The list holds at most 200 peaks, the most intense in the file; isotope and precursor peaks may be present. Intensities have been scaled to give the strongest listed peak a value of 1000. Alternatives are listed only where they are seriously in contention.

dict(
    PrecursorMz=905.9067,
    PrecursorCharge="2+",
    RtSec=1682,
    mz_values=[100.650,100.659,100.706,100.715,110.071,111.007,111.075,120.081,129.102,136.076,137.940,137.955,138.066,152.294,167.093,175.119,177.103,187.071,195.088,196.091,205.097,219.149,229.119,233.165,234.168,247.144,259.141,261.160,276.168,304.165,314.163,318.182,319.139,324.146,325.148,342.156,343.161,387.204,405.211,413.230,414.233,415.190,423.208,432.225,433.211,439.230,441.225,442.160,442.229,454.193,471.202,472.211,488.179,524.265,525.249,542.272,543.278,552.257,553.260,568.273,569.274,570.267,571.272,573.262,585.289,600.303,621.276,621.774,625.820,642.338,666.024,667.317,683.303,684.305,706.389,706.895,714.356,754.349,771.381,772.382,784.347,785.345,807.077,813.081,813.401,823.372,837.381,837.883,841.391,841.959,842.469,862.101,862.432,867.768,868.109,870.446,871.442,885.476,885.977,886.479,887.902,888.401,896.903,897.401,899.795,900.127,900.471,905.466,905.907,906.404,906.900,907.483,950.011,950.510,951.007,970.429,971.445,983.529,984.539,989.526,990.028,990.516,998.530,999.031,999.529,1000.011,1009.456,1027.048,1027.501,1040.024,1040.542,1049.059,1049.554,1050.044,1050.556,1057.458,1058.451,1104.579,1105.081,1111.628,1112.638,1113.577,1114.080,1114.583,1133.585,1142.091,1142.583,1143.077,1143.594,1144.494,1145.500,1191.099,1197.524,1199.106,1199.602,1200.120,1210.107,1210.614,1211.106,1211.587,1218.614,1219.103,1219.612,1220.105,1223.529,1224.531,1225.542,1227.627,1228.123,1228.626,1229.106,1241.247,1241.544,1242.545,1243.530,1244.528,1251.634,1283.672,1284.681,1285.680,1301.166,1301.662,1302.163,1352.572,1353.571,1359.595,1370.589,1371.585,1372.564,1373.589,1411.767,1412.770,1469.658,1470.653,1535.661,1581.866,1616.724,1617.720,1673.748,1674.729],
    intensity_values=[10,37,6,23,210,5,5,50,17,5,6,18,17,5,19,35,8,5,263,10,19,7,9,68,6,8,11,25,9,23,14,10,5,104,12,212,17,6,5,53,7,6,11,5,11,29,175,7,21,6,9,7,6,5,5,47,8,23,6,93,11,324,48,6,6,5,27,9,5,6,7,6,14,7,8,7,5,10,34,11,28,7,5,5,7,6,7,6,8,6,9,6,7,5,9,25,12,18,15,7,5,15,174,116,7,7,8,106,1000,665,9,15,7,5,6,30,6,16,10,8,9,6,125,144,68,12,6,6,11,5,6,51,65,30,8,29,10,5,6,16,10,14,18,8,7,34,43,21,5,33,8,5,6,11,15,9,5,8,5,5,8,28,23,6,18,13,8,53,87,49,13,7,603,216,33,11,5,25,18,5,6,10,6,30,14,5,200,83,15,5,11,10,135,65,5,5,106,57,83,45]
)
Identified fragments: 175.119: y(1), 276.168: y(2), 439.230: y(3), 568.273: y(4), 683.303: y(5), 784.347: y(6), 970.429: y(7), 1057.458: y(8), 1144.494: y(9), 1241.544: y(10), 621.276: y(10)^2, 1370.589: y(11), 1469.658: y(12), 1616.724: y(13), 1673.748: y(14), 837.381: y(14)^2, 195.088: b(2), 342.156: b(3), 441.225: b(4), 570.267: b(5), 667.317: b(6), 754.349: b(7), 841.391: b(8), 1243.530: b(11), 259.141: y(2)-NH3, 1223.529: y(10)-H2O, 1352.572: y(11)-H2O, 324.146: b(3)-H2O, 552.257: b(5)-H2O, 823.372: b(8)-H2O, 1009.456: b(9)-H2O, 167.093: a(2), 314.163: a(3), 413.230: a(4), 542.272: a(5), 896.903: precursor-H2O^2, 905.907: precursor^2, 177.103: int(GF-CO), 205.097: int(GF), 219.149: int(FV-CO), 229.119: int(VE), 247.144: int(FV), 304.165: int(GFV), 433.211: int(GFVE), 110.071: Imm-H, 120.081: Imm-F, 136.076: Imm-Y, 111.075: Imm-H 13C, 196.091: b(2) 13C, 325.148: b(3)-H2O 13C, 343.161: b(3) 13C, 414.233: a(4) 13C, 442.229: b(4) 13C, 543.278: a(5) 13C, 553.260: b(5)-H2O 13C, 569.274: y(4) 13C, 571.272: b(5) 13C, 621.774: y(10)^2 13C, 684.305: y(5) 13C, 785.345: y(6) 13C, 837.883: y(14)^2 13C, 897.401: precursor-H2O^2 13C, 906.404: precursor^2 13C, 906.900: precursor^2 13C2, 1145.500: y(9) 13C, 1224.531: y(10)-H2O 13C, 1225.542: y(10)-H2O 13C2, 1242.545: y(10) 13C, 1244.528: b(11) 13C, 1353.571: y(11)-H2O 13C, 1371.585: y(11) 13C, 1470.653: y(12) 13C, 1617.720: y(13) 13C
Sequence: HGFVEPSSWTN(+0.98)EYTR
Posterior probability: 0.99
Modifications: deamidation on N11; Formula: C81H111N21O27; Share of listed intensity explained: 74%; Bonds covered: 14 of 14; From protein: Secreted dipeptidyl-peptidase IV family protein (Celly_0995, F0RE62); Protein positions: 760-774

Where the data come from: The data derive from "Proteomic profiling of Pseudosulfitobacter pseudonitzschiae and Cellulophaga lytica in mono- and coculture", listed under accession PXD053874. Organisms in this study: Cellulophaga lytica and Pseudosulfitobacter pseudonitzschiae. The digestion used trypsin. MS instrument: Orbitrap Exploris 480 | fragmentation: HCD.